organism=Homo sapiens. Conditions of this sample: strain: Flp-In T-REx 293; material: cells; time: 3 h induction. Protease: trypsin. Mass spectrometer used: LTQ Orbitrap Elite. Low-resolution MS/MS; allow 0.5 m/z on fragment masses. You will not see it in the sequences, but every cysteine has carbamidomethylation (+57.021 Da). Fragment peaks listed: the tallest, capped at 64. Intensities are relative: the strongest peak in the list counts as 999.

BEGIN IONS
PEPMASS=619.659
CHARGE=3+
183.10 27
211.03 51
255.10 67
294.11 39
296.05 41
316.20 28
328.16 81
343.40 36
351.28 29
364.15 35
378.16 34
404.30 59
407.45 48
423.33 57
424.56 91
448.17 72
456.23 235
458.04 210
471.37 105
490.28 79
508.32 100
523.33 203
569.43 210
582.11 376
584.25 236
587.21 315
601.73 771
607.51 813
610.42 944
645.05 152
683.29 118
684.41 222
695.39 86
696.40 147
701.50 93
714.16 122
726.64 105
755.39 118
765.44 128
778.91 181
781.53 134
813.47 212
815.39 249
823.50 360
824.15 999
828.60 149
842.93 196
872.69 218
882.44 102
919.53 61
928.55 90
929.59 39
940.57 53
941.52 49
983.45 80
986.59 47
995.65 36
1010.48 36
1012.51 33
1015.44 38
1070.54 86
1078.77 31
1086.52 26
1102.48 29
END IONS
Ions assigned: a2 183.10, b2 211.03, y2 328.16, y6^2+ 407.45, b4-NH3 423.33, y3 456.23, y8^2+ 508.32, y4 569.43, y15^3+ 582.11, b11^2+ 587.21, y10^2+ 601.73, b12^2+ 645.05, y5 684.41, b13^2+ 701.50, b7 755.39, b14^2+ 765.44, y6 813.47, y14^2+ 824.15, y15^2+ 872.69, y7 928.55, y8 1015.44, y9 1102.48
Assignment: LPPK(+4)SEVSSDEDIQFR(+6) [firm, 99%]
Modifications: a SILAC label on K4 and a heavy SILAC label on R16
Chemical formula: C74[13C]6H123[2H]4N21O29
Cleavages seen: 11 of 15
Source protein: Trifunctional enzyme subunit alpha, mitochondrial (HADHA, P40939)
Protein positions: 661-676
Species: Homo sapiens
Residues whose order the peaks leave open: P3-E6, F15-R16